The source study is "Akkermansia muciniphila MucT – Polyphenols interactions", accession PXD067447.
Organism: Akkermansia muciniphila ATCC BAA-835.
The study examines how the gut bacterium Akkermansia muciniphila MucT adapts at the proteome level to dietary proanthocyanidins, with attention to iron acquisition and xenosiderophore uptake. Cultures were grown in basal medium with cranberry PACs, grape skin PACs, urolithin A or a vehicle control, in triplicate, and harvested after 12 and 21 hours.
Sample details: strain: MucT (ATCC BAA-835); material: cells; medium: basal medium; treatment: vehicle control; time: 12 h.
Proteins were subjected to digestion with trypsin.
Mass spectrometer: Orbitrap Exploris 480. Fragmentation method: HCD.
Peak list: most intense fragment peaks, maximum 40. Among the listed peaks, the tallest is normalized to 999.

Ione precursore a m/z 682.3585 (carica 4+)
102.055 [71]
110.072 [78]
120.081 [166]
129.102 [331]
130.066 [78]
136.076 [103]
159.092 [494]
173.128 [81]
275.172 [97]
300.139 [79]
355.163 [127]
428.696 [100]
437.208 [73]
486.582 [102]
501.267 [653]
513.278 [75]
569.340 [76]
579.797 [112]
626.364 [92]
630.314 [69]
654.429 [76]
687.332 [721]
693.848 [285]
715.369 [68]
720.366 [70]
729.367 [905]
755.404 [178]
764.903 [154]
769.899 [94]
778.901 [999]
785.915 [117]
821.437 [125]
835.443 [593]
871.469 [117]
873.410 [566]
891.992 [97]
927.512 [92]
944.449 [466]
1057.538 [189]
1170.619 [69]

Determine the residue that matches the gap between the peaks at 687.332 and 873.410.
Here the gap is 186.078, a match for tryptophan (W) with its residue mass of 186.079.

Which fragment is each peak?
[(275.17, "y2"), (501.27, "y4"), (630.31, "y5"), (687.33, "y6"), (873.41, "y7"), (437.21, "y7^2"), (944.45, "y8"), (1057.54, "y9"), (1170.62, "y10"), (513.28, "b5"), (626.36, "b6"), (755.40, "b7"), (579.80, "b11^2"), (693.85, "b13^2"), (729.37, "b14^2"), (486.58, "b14^3"), (778.90, "b15^2"), (835.44, "b16^2"), (891.99, "b17^2"), (927.51, "b18^2"), (129.10, "y1-18"), (428.70, "y7-17^2"), (720.37, "b14-18^2"), (769.90, "b15-18^2"), (300.14, "int PMA"), (355.16, "int PEQ"), (102.06, "imm. E"), (159.09, "imm. W")]

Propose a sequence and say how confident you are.
VARGELEKGMSPMAVLLAWGEPEQK
Confidence: 0.99